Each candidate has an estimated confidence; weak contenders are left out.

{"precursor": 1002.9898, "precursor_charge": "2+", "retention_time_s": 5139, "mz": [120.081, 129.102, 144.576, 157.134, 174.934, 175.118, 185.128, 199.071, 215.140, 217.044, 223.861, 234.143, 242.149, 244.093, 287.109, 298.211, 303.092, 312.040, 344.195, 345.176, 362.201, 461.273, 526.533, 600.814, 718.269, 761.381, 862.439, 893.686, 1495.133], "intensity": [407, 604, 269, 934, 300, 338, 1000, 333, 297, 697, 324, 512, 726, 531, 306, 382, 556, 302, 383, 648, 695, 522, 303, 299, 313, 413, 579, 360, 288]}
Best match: AIIQDC(+57.02)EEALTNWVQSK, 0.90
Modifications: carbamidomethylation on C6
Calculated monoisotopic mass: 2003.9622 Da
Precursor mass error: +1.4 ppm
Backbone bonds with an ion: 7 of 16
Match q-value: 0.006
From protein: Eisosome core component (PIL1, A0A229XT98)
Location: 250-266
Protein's organism: Aspergillus fumigatus
Measured neutral mass: 2003.965 Da
Peaks accounted for: 129.102 is y1-H2O, 157.134 is a2, 185.128 is b2, 234.143 is y2, 242.149 is int(IQ), 244.093 is int(QD), 298.211 is b3, 344.195 is y3-H2O, 345.176 is y3-NH3, 362.201 is y3, 461.273 is y4, 761.381 is y6, 862.439 is y7

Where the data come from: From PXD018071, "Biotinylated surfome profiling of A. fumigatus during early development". Derived from Aspergillus fumigatus CEA10. Sample conditions: strain: CEA10; extract: SDS buffer extract. Digested with trypsin. Instrument | Q Exactive HF.